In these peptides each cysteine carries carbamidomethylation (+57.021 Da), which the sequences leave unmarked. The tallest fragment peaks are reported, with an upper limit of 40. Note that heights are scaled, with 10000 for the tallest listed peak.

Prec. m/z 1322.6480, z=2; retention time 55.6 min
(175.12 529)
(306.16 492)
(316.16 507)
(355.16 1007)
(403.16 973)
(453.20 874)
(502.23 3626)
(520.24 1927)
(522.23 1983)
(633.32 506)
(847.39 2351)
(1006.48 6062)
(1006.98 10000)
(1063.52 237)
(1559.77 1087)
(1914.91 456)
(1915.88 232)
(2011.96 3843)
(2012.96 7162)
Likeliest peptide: ADFSVIPPEEPATSEKVPIDSEMR [very likely]
Molecular formula: C115H182N28O41S
Monoisotopic mass: 2643.2738 Da
Cleavages seen: 8 of 23
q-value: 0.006
Order not shown by the fragments: A1-V5, P8-E10, P11-V17, P18-D20, S21-E22
Identified fragments:
175.12,y1
306.16,y2
403.16,b4-H2O
453.20,internal PPEE
502.23,b5-H2O
520.24,b5
522.23,y4
633.32,b6
847.39,y7
1006.48,y18^2
1006.98,y18^2 iso1
1559.77,y14
1914.91,y17
2011.96,y18
2012.96,y18 iso1

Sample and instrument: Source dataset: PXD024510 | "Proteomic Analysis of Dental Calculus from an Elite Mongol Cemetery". Sample details: organism: Homo sapiens; material: dental calculus (archaeological); extract: SP3 protein extraction, trypsin digest. For digestion, trypsin was used. Spectra from Q Exactive.